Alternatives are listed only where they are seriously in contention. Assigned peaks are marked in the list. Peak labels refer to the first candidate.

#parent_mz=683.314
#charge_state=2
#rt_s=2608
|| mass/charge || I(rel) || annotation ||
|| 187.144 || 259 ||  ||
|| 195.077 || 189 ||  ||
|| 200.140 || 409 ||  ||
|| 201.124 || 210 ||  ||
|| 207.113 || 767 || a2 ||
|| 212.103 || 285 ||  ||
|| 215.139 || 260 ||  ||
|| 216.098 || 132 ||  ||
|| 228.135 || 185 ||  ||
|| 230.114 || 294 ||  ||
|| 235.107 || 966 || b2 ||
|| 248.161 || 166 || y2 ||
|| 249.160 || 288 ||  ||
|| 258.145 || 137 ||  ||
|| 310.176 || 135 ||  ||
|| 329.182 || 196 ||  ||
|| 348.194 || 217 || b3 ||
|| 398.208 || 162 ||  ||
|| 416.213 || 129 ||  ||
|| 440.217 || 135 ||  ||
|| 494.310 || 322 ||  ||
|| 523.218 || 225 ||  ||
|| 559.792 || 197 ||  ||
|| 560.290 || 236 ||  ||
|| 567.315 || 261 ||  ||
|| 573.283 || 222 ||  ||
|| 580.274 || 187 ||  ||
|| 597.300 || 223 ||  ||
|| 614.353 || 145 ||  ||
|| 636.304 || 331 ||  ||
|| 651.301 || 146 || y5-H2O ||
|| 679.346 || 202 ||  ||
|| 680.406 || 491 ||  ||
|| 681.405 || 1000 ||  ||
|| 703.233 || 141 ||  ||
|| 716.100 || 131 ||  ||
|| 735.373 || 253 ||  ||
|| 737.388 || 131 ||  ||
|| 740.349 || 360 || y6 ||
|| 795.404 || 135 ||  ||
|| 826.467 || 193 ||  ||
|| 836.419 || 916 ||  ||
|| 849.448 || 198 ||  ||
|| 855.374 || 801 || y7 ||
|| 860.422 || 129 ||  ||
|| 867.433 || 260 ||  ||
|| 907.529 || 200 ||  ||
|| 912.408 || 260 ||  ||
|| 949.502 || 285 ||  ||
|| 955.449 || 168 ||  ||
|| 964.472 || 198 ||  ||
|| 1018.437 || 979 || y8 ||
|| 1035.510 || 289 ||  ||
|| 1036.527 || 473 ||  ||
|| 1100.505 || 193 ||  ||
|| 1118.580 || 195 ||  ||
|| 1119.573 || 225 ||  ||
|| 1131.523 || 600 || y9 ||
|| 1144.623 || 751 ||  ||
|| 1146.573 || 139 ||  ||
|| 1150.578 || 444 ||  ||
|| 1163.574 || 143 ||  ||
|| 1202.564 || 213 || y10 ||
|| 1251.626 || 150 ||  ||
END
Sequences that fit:
* YALYDAT[Formyl]YETK (0.75)
* YALYDATYET[Formyl]K (0.10)
* something unlisted (0.15)
The fragments leave the site open.
Observed mass: 1364.613 Da

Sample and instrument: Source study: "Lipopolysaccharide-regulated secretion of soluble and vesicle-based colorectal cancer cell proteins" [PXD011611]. Biological source: Homo sapiens. Experimental condition: health: colorectal cancer. The enzyme used for digestion was trypsin. Fragmentation: HCD; instrument: Q Exactive.